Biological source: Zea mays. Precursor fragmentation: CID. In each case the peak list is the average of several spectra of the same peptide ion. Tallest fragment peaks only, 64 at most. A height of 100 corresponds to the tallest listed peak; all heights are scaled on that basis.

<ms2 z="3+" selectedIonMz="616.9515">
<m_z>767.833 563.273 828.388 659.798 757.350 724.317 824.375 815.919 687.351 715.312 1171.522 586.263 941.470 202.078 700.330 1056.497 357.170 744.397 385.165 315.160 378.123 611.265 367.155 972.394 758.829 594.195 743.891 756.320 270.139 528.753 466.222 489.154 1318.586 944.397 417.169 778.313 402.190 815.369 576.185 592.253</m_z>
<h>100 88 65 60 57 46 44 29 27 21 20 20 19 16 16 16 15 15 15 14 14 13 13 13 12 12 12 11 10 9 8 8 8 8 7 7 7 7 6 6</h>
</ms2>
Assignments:
ion	m/z
b2	202.078
b3	315.160
internal DLAG	357.170
internal FDD	378.123
b4-NH3	385.165
b4	402.190
internal PGFD	417.169
y4	466.222
y10²⁺	528.753
y5	563.273
y11²⁺	586.263
precursor-NH3³⁺	611.265
y12²⁺	659.798
y6	700.330
y13-H2O²⁺	715.312
y13²⁺	724.317
y7	757.350
y14-H2O²⁺	758.829
y14²⁺	767.833
y15-H2O²⁺	815.369
y15²⁺	824.375
y8	828.388
y9	941.470
y10	1056.497
y11	1171.522
y12	1318.586
First choice: SNLSEFDDLAGHPGFDK (confidence 99%)
Modified residues: none | Elemental formula: C81H117N21O29 | Calculated mass: 1847.8326 Da | Intensity explained: 80% | Cleavages seen: 12 of 16 | Order taken from the database: S1-N2, G14-K17